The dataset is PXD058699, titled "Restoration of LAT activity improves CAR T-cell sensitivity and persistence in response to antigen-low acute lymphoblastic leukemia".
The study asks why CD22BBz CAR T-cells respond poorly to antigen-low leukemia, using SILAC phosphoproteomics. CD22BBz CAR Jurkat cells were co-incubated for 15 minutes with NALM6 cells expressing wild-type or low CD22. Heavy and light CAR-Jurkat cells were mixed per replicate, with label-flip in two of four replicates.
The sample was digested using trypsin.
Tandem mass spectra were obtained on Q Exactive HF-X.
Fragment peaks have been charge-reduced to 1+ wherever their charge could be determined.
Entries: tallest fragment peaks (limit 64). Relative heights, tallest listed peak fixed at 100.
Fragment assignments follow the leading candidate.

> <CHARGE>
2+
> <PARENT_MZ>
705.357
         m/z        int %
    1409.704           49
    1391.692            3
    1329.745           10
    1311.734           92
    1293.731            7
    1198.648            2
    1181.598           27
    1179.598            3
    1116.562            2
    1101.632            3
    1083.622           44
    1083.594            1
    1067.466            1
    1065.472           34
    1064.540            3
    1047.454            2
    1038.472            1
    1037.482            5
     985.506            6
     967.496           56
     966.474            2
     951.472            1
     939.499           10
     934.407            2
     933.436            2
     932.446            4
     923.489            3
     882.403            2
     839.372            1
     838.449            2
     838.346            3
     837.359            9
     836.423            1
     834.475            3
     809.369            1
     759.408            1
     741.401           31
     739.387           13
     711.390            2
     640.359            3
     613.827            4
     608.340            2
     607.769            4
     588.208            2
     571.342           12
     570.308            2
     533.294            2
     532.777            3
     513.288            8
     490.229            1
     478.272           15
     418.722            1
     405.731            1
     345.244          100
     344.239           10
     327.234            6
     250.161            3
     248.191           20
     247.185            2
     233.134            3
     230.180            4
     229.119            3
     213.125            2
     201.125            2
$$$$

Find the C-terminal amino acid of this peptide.
K = lysine.

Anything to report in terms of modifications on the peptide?
Modified: yes (a heavy SILAC label on R4, phosphorylation on S7 and a SILAC label on K12).

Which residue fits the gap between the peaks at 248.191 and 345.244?
Peak-to-peak difference 97.053; matches proline (P), residue mass 97.053.

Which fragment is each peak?
345.244,y3
967.496,b9-H3PO4
1409.704,p
1083.622,y10-H3PO4
1065.472,b9
741.401,b7-H3PO4
1181.598,y10
248.191,y2
478.272,b4
571.342,y5
327.234,y3-H2O
1037.482,a9
932.446,y8
230.180,y2-H2O
834.475,y8-H3PO4
532.777,b10-H3PO4(2+)
640.359,y6-H3PO4
229.119,b2
250.161,internal-SR(+6)
1064.540,b10-H3PO4
201.125,a2
838.449,b8-H3PO4
933.436,y8 13C
1198.648,y11-H3PO4
588.208,internal-PPS(ph)PE
1047.454,b9-H2O
839.372,b7
1038.472,a9 13C

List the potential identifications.
IDSR(+6)PPS(ph)PEPPK(+4), confident, 99%

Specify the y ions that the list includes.
y2, y3, y5, y8 and y10.

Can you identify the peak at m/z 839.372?
m/z 839.372 is b7: the first 7 residues (IDSRPPS), charge 1+.

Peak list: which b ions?
b2, b4, b7 and b9.

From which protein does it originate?
Zinc finger homeobox protein 3 (ZFHX3, Q15911), residues 2224 to 2235.